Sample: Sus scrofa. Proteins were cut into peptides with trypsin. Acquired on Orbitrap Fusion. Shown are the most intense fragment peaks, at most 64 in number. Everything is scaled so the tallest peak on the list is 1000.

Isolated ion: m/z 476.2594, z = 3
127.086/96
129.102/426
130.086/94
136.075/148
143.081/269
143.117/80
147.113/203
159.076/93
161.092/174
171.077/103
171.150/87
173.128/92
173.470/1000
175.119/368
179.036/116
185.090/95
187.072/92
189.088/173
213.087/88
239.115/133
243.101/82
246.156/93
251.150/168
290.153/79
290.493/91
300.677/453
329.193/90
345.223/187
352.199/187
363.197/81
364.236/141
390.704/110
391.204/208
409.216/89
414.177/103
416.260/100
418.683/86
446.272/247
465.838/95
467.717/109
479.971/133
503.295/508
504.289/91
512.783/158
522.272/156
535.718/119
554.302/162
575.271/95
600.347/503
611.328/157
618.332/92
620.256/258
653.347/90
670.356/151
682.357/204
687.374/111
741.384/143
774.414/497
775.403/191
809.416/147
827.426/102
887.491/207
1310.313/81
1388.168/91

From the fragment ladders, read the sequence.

Precursor at m/z 476.2594 and 3+, hence neutral mass 1425.756 Da.

y series from the C-terminal end, starting value H2O + H+ (19.018):
y1 175.119: +156.101 = R
y2 246.156: +71.037 = A
y3 345.223: +99.067 = V
y4 446.272: +101.049 = T
y5 503.295: +57.023 = G
y6 600.347: +97.052 = P
y7 687.374: +87.027 = S
y8 774.414: +87.040 = S
y9 887.491: +113.077 = L/I
Step from the last y ion to MH+: 539.27 = unidentified residues

b ions: N-terminus first, starting mass one proton (1.007):
b2 189.088: +188.081 = possibly G + M, or S + T (order not shown)
b(n) 827.426: +638.338 = unidentified residues

Joining the ladders at b 189.088 and y 887.491: 351.19 = unidentified residues

Reading, N- to C-terminus: <188.081><351.19>LSSPGTVAR (unresolved stretches are given as masses). Each L may be isoleucine.

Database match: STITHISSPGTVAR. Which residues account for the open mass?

188.081 = ST (calculated 188.080)
351.19 = ITH (calculated 351.191)
The peptide's calculated mass is 1425.758 Da.

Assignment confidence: 0.99
Labelled peaks:
internal GT 159.076
a2 161.092
b2-H2O 171.077
y1 175.119
internal SP 185.090
b2 189.088
internal TH 239.115
y2 246.156
internal HI 251.150
y6++ 300.677
y3 345.223
internal ITH 352.199
y4 446.272
y5 503.295
y10++ 512.783
b5-H2O 522.272
y11-H2O++ 554.302
y6 600.347
y12-NH3++ 611.328
y7-NH3 670.356
y7 687.374
y8 774.414
b8-H2O 809.416
b8 827.426
y9 887.491